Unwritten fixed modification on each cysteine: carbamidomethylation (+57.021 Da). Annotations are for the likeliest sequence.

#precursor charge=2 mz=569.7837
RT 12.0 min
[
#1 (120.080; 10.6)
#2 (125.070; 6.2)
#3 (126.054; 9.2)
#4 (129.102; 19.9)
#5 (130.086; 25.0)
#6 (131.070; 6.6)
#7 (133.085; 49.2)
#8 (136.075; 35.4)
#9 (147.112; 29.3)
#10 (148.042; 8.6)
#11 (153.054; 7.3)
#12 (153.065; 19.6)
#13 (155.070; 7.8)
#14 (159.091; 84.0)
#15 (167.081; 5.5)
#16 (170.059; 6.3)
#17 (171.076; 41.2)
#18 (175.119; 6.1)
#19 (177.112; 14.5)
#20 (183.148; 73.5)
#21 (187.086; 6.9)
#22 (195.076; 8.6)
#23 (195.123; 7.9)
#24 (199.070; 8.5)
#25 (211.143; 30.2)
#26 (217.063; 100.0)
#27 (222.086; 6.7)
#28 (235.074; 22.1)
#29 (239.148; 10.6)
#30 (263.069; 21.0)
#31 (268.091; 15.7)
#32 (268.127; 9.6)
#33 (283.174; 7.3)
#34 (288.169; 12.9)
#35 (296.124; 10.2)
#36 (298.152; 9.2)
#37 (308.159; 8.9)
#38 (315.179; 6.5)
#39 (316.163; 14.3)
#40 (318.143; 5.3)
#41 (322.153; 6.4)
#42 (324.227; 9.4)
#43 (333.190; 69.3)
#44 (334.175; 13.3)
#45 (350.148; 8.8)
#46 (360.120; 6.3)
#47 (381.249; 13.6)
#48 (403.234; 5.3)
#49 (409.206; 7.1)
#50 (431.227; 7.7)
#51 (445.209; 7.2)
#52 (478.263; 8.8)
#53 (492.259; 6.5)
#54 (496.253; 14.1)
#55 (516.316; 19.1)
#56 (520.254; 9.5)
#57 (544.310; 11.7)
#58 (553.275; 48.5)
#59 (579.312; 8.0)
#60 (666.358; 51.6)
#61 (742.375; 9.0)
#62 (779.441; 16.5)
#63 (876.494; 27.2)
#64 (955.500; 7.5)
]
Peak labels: y1-H2O = 129.102; y1-NH3 = 130.086; Imm-Y = 136.075; y1 = 147.112; a1 = 148.042; Imm-W = 159.091; int(PI-CO) = 183.148; b2-CH4SO = 199.070; int(PI) = 211.143; a2 = 235.074; b2 = 263.069; b3-CH4SO = 296.124; y2-H2O = 315.179; y2-NH3 = 316.163; int(YW-CO) = 322.153; int(PIL) = 324.227; y2 = 333.190; int(LGY) = 334.175; int(YW) = 350.148; b3 = 360.120; int(PILG) = 381.249; b4-CH4SO = 409.206; y3 = 496.253; int(LGYW) = 520.254; int(PILGY) = 544.310; y4 = 553.275; b6-CH4SO = 579.312; y5 = 666.358; b7-CH4SO = 742.375; y6 = 779.441; y7 = 876.494
Best candidate: (+27.99)-M(+15.99)SPILGYWK, probability 0.55; alternatively M(+15.99)S(+27.99)PILGYWK, probability 0.35
Protein's organism: Schistosoma japonicum | Neutral mass: 1137.553 Da

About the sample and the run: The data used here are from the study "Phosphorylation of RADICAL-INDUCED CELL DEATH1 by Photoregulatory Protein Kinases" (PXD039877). The sample material stems from Arabidopsis thaliana. Recorded for this sample: material: recombinant GST-RCD1 protein; treatment: in vitro kinase assay with GST-PPK3; extract: TiO2 phosphopeptide enrichment. Peptides were generated by digestion with trypsin. Fragmentation: HCD; instrument: Q Exactive HF.